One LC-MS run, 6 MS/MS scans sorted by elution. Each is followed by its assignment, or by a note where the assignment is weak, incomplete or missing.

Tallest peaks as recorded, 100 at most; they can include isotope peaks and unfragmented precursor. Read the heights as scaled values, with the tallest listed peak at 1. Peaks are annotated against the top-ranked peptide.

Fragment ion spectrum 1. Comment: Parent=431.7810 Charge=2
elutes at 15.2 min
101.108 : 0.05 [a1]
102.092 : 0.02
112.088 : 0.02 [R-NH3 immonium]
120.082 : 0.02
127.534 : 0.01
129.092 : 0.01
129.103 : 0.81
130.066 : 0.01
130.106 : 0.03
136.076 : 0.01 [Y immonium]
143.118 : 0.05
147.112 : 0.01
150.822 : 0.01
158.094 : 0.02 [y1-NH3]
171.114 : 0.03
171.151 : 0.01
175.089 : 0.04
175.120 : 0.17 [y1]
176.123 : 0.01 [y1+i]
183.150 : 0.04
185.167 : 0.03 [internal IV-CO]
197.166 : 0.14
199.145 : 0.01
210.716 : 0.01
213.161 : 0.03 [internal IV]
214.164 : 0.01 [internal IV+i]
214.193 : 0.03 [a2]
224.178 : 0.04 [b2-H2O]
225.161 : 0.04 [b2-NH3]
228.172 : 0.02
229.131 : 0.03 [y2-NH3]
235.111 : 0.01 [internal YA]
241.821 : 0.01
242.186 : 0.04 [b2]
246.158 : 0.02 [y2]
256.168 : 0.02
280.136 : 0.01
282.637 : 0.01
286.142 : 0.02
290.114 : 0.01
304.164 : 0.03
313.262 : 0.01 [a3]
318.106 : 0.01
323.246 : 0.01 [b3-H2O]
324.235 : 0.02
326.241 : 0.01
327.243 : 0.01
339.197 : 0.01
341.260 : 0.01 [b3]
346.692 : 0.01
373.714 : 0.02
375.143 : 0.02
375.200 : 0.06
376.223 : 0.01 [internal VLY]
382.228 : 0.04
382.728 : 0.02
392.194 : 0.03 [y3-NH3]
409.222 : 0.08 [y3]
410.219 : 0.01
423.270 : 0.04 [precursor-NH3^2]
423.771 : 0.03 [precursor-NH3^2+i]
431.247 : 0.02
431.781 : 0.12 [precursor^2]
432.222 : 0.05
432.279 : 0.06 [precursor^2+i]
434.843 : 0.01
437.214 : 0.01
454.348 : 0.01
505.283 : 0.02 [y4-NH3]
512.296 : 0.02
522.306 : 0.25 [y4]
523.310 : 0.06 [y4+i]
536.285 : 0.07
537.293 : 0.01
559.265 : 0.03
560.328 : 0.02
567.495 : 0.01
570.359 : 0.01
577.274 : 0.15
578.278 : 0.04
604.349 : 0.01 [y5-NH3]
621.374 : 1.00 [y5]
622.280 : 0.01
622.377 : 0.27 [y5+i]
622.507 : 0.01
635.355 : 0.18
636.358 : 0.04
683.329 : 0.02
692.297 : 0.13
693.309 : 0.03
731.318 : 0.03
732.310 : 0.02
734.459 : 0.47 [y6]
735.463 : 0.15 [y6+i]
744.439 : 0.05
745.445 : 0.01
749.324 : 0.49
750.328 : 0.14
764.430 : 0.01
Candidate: KIVLYAR
Estimated confidence: very high
Other candidates: none close
Modifications: none; Formula: C41H71N11O9; Explained intensity: 50%; Order not fixed by the main ion series: none

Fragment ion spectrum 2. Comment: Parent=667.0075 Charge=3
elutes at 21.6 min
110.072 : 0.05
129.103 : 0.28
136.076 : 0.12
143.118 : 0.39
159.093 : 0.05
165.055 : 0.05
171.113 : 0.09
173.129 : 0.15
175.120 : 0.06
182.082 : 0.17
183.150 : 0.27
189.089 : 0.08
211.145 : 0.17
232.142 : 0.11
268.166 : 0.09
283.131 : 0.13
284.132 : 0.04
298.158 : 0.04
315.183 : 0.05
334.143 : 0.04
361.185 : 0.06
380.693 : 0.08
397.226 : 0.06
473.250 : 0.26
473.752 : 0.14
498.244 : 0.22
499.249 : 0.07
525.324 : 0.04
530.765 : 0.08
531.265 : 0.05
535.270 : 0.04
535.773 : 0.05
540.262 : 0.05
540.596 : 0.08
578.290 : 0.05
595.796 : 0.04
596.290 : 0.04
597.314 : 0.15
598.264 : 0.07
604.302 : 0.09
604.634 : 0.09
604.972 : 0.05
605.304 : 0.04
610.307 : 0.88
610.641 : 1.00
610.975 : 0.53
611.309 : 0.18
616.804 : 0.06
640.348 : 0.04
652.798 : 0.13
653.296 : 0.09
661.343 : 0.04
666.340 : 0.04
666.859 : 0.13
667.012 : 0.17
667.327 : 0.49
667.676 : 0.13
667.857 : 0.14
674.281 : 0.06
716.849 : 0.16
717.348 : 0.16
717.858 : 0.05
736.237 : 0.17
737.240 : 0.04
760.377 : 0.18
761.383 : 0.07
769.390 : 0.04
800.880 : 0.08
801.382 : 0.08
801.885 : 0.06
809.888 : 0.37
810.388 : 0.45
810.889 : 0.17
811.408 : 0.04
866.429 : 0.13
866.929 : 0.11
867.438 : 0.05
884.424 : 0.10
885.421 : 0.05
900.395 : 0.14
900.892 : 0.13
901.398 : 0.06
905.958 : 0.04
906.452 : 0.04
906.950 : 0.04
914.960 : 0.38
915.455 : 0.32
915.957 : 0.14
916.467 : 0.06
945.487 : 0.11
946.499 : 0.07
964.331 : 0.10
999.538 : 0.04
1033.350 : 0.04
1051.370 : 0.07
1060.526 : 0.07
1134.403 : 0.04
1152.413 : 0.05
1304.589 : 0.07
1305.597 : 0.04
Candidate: no confident match

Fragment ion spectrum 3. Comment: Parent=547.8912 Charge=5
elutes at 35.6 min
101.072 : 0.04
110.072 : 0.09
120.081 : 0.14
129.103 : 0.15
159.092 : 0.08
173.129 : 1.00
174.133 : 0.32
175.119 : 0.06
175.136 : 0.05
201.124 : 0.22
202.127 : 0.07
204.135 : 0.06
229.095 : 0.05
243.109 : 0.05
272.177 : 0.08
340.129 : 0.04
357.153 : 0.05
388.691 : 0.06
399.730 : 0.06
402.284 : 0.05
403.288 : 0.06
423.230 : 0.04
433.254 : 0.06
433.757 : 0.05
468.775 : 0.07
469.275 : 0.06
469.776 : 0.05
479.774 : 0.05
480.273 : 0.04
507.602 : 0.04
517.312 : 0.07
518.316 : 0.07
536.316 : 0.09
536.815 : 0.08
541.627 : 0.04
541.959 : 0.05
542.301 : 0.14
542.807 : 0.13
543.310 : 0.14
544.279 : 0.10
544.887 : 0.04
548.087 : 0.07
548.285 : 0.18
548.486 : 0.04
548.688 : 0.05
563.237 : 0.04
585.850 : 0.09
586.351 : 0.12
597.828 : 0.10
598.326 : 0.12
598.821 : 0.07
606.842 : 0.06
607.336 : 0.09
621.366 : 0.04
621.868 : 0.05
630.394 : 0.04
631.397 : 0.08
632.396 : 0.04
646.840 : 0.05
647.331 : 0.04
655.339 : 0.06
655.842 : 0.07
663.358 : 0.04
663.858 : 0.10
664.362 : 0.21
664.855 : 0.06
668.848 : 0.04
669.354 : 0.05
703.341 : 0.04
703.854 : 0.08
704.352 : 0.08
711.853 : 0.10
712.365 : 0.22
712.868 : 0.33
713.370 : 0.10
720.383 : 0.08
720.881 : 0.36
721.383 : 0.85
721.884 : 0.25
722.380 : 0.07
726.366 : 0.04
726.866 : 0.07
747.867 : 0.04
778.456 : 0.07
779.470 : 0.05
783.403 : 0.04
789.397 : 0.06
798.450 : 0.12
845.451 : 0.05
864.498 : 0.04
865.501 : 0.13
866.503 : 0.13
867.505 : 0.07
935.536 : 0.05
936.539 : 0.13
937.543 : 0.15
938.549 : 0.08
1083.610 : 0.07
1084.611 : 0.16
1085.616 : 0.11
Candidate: no reliable match
A peptide near this m/z would explain some peaks: SLNNQFASFIDKVR (3+), giving 175.119 y1, 201.124 b2, 402.284 y3, 517.312 y4, 630.394 y5, 864.498 y7, 935.536 y8

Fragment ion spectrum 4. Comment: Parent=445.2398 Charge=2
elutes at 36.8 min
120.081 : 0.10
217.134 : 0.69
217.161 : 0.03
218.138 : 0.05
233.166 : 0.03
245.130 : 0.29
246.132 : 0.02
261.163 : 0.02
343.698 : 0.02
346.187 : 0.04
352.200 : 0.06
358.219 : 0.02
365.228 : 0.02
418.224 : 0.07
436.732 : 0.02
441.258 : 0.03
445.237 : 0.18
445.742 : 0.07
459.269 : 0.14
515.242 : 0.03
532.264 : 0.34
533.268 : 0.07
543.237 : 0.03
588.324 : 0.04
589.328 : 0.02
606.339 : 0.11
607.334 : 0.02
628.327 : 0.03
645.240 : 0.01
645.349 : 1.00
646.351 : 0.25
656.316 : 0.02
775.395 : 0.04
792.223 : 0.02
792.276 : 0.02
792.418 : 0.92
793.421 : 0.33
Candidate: none found

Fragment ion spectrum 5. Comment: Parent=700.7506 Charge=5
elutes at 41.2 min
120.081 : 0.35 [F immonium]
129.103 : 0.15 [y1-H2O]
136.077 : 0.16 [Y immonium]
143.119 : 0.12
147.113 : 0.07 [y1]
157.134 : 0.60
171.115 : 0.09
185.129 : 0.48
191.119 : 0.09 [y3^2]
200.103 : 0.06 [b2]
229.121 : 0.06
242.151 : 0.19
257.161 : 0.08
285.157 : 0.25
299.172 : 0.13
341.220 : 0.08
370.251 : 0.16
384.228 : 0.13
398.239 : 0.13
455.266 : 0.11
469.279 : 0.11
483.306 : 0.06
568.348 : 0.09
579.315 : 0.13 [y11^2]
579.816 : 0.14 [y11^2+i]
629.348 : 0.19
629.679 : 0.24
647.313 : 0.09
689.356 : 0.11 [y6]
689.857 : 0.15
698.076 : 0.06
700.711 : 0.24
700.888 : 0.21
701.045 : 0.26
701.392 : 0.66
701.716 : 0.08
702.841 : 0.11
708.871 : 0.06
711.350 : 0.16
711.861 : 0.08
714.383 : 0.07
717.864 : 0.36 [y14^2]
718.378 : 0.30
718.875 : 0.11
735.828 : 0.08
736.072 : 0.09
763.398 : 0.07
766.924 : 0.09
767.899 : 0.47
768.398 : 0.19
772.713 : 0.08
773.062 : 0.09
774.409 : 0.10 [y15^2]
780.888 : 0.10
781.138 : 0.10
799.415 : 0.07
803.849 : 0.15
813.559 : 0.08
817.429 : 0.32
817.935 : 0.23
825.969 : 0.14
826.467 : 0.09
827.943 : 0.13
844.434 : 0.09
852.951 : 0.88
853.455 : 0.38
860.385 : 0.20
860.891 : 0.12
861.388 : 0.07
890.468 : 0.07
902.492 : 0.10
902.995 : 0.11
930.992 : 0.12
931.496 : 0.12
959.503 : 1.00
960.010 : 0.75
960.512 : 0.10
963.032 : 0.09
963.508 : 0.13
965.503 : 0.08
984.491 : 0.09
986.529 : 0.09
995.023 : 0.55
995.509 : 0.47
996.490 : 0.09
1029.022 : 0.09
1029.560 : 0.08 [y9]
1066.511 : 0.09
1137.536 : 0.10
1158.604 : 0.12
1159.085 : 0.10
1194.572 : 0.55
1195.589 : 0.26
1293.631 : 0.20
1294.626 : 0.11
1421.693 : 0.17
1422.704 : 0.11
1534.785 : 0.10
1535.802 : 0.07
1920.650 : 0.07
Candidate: AQGISVWDSQGREYLDFLGGYGALNLGHNHPK
Estimated confidence: high
Other candidates: none close
Modifications: none; Formula: C157H231N45O47; Explained intensity: 10%; Order not fixed by the main ion series: A1-Q2, G3-F17, G19-Y21, G22-A23, L24-L26, G27-N29, H30-P31
Another precursor seems to contribute: LAGGVAVIQVGAATETEMKEK (3+), giving 185.129 b2, 242.151 b3, 299.172 b4, 398.239 b5, 469.279 b6, 568.348 b7, 1066.511 y9, 1194.572 y11, 1293.631 y12, 1421.693 y13, 1534.785 y14

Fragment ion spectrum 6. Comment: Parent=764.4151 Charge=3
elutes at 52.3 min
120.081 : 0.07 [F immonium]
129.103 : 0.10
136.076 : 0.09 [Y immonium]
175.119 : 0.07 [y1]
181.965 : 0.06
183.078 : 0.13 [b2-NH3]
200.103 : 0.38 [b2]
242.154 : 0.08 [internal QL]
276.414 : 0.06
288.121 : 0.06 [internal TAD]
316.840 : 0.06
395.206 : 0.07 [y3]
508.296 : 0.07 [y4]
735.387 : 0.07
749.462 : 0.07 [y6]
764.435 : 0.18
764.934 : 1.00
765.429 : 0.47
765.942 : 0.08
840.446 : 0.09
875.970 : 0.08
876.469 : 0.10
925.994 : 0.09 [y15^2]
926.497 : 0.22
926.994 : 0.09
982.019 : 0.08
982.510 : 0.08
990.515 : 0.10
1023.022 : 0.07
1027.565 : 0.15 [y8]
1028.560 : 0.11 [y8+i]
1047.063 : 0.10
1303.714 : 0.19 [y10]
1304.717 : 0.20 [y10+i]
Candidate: AQLQTADFIYIYDKILGYR
Estimated confidence: high
Other candidates: none close
Modifications: none; Formula: C108H163N25O30; Explained intensity: 37%; Order not fixed by the main ion series: A1-Q2, L3-Q4, T5-I9, Y10-I11, Y12-D13, K14-I15, G17-Y18

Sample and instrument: Species of origin: Desulfofundulus sp. TPOSR. The sample: strain: TPOSR (DSM 110707); genome: GCF_011393055.1; material: cells; treatment: lactate (20 mM) as electron donor; time: mid-exponential phase. The peptides result from digestion with trypsin. Acquisition: HCD on Orbitrap Exploris 480.